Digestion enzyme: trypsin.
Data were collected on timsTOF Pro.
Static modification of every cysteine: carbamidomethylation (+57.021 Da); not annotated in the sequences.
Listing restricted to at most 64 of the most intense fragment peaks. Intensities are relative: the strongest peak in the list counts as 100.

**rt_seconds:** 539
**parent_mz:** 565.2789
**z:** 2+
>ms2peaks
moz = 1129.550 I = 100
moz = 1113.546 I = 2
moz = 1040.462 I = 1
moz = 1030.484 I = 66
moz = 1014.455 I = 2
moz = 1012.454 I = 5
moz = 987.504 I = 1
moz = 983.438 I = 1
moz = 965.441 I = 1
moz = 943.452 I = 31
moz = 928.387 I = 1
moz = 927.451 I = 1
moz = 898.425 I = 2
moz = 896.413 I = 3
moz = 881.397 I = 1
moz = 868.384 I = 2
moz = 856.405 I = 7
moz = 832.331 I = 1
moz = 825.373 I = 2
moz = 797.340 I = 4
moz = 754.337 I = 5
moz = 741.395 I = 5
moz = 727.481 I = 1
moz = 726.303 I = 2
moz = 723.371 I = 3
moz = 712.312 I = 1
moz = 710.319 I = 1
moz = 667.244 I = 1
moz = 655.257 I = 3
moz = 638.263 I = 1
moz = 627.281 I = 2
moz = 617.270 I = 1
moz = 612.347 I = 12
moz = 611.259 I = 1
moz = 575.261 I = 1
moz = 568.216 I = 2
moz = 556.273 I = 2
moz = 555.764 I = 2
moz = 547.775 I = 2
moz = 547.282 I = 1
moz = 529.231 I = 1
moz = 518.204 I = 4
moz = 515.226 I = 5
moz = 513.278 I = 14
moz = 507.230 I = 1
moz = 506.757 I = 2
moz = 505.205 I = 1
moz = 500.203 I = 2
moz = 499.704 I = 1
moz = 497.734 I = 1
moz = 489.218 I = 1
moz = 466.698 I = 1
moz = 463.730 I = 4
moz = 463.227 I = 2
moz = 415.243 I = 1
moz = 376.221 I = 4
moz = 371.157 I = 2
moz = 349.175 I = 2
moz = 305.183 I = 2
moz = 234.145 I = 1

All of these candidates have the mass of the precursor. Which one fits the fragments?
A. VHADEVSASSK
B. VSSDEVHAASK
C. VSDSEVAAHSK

Result: B, VSSDEVHAASK. Matched b and y ions stand at 4 for A, 15 for B and 10 for C.

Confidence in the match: 0.99
Peaks accounted for: y2 234.145, y3 305.183, y4 376.221, y5 513.278, y6 612.347, y7 741.395, y8 856.405, y9 943.452, y10 1030.484, b5 518.204, b6 617.270, b7 754.337, b8 825.373, b9 896.413, b10 983.438, y7-18 723.371, y9-18^2 463.227, y10-18 1012.454, y10-17^2 507.230, b4-18 371.157, b5-18 500.203, b10-18 965.441, p-18^2 556.273, p 1129.550